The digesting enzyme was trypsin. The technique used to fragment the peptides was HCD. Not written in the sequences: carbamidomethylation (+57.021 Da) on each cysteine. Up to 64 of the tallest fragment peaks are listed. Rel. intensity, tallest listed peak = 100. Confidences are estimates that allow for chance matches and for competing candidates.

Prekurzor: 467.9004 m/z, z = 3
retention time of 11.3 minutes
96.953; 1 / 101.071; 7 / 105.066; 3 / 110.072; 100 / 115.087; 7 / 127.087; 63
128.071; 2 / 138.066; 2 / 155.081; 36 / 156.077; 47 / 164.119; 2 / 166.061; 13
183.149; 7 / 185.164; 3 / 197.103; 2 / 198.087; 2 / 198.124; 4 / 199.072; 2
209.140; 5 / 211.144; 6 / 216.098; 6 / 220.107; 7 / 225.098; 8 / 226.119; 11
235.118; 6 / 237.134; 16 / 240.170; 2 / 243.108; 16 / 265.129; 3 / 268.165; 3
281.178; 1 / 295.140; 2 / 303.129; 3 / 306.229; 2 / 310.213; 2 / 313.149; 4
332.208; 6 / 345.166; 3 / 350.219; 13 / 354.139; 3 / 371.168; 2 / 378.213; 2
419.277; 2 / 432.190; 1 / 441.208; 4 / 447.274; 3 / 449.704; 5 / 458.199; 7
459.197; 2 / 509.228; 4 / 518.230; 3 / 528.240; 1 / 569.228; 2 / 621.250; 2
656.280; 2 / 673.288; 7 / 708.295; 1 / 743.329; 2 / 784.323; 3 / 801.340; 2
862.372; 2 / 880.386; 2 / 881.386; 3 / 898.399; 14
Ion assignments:
- y1, 156.077
- y2, 243.108
- y3, 371.168
- y4, 458.199
- y6, 673.288
- y7, 801.340
- y8, 898.399
- y8^2, 449.704
- y9^2, 518.230
- b2, 155.081
- b3, 268.165
- y1-18, 138.066
- y2-18, 225.098
- y3-17, 354.139
- y5-17, 569.228
- y7-17, 784.323
- y8-18, 880.386
- y9-18^2, 509.228
- a2, 127.087
- a3, 240.170
- int(PL-28), 183.149
- int(QS-18), 198.087
- int(PQ-28), 198.124
- int(VH-28), 209.140
- int(PL), 211.144
- int(QS), 216.098
- int(PQ), 226.119
- int(HP), 235.118
- int(VH), 237.134
- int(PQS-18), 295.140
- int(SQS), 303.129
- int(PLV), 310.213
- int(PQS), 313.149
- int(LVH), 350.219
- int(PQSQ), 441.208
- int(PLVH), 447.274
- int(PQSQS), 528.240
- immonium Q, 101.071
- immonium H, 110.072
First choice: GPLVHPQSQSQSH
Match confidence: confident, 99%
Chemical formula: C59H92N20O20
Monoisotopic mass: 1400.6797 Da
Mass error: -0.2 ppm
Share of listed intensity explained: 85%
Backbone bonds with an ion: 10 of 12
Residues whose order the peaks leave open: G1-P2, S8-Q9